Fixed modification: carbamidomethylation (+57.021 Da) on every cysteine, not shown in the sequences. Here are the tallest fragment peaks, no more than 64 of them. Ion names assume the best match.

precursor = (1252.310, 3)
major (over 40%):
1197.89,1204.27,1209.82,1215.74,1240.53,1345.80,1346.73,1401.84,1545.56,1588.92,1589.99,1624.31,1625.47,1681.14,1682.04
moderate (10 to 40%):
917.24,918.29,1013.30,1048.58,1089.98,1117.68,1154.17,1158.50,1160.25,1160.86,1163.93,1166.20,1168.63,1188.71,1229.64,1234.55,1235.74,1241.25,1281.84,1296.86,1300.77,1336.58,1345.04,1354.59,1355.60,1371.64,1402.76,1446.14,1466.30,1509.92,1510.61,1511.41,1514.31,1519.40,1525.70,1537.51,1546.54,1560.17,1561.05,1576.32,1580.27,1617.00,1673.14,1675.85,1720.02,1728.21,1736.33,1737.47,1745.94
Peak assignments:
1013.30,y(10)
1089.98,y(21)++
1240.53,y(24)++
1296.86,y(25)++
1345.04,y(26)++
1401.84,y(27)++
1466.30,y(28)++
1509.92,y(29)++
1545.56,y(30)++
1588.92,y(31)++
1624.31,y(32)++
1681.14,y(33)++
1163.93,y(34)+++
1371.64,b(26)++
1720.02,b(33)++
1166.20,b(34)+++
1048.58,b(10)-H2O
Candidates:
1. EHQLASASELPLGSRPAPQPPVPRPEHCEGAAAGLK (prob. 90%)
Molecular formula: C162H260N50O51S
Explained intensity: 31%
Backbone bonds with an ion: 15 of 35
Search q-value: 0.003
From protein: Protein ZNRD2 (ZNRD2, O60232)
Position in protein: 98-133
Taxon: Homo sapiens
Neutral mass: 3753.908 Da
Order not fixed by the main ion series: E1-H2, G13-R15, P16-E26, H27-A33, L35-K36

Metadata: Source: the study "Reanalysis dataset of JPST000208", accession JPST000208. Origin (species): Homo sapiens. Sample conditions: material: cultured cells; health: colorectal cancer; mixed cell lines: SW480 (non-metastatic) and SW620 (metastatic). The protein sample was treated with trypsin for digestion. Analysis was carried out on LTQ Orbitrap Velos. Fragment masses are of low resolution, good to about 0.5 m/z.